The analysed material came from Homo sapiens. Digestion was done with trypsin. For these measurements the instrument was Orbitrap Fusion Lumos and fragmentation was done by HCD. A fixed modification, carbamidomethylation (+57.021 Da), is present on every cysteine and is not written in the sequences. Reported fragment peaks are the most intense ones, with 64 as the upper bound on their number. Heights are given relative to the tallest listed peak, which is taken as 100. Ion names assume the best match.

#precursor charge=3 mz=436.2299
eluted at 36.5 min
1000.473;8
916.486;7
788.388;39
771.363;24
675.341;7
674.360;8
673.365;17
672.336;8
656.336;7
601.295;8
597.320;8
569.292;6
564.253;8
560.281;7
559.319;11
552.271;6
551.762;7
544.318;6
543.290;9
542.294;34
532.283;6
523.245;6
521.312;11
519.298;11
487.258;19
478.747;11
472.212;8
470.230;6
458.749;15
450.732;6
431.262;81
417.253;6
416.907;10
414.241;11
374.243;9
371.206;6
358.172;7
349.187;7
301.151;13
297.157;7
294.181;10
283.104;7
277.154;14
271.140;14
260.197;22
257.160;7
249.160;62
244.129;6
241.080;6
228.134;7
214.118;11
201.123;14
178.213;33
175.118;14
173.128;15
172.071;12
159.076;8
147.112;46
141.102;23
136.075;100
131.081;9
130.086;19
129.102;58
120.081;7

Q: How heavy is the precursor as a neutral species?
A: With 1.00728 as the proton mass, (m/z − 1.00728) × 3 = 1305.668 Da.

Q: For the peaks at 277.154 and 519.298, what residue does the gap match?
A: A difference of 242.144 is observed; it matches lysine (K) with a diglycine remnant of ubiquitin, residue mass 242.138.

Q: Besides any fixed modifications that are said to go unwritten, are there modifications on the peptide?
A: Yes, as follows: a diglycine remnant of ubiquitin on K3.

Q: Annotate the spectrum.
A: 136.075 imm Y; 431.262 y4; 249.160 a2; 129.102 y1-H2O; 147.112 y1; 788.388 y7; 542.294 y5-NH3; 771.363 y7-NH3; 260.197 y2; 130.086 y1-NH3; 673.365 y6; 277.154 b2; 172.071 internal GN; 559.319 y5; 519.298 b3; 414.241 y4-NH3; 374.243 y3; 472.212 internal K(gg)DN; 656.336 y6-NH3; 358.172 internal K(gg)D; 228.134 internal NL

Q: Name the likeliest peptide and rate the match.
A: LYK(gg)DNQGNLK - 99%